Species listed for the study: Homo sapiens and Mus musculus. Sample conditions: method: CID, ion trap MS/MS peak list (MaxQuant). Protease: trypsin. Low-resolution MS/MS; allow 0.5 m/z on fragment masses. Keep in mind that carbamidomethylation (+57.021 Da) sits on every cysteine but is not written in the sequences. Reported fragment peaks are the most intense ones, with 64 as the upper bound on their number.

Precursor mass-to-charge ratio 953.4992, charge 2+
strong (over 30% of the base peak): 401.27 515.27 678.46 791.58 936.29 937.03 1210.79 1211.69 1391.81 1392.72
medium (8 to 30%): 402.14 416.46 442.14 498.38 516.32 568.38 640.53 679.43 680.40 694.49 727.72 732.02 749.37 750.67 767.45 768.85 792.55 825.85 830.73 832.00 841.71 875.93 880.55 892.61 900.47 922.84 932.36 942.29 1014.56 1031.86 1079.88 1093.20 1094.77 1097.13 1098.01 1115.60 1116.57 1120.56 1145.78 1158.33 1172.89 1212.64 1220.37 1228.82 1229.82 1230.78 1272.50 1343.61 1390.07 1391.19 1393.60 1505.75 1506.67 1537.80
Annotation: [(401.27, "y3 +PER"), (515.27, "y4 +N"), (678.46, "y5 +Y"), (791.58, "y6 +L"), (892.61, "y7 +T"), (1120.56, "y9 +DL"), (1014.56, "b9"), (1115.60, "b10 +T"), (1228.82, "b11 +L"), (1391.81, "b12 +Y"), (1505.75, "b13 +N"), (498.38, "y4-17"), (640.53, "b6-18"), (1210.79, "b11-18"), (402.14, "y3 M+1"), (516.32, "y4 M+1"), (679.43, "y5 M+1"), (792.55, "y6 M+1"), (1211.69, "b11-18 M+1"), (1229.82, "b11 M+1"), (1392.72, "b12 M+1"), (1506.67, "b13 M+1")]
Rank 1: (carb)-ITISSLQDLTLYNPER
Assignment confidence: fairly confident, 90%
Competing matches: n/a
Matched intensity: 52% | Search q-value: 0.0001 | Observed mass: 1904.984 Da | Order taken from the database: I1-Q7, D8-L9, P14-R16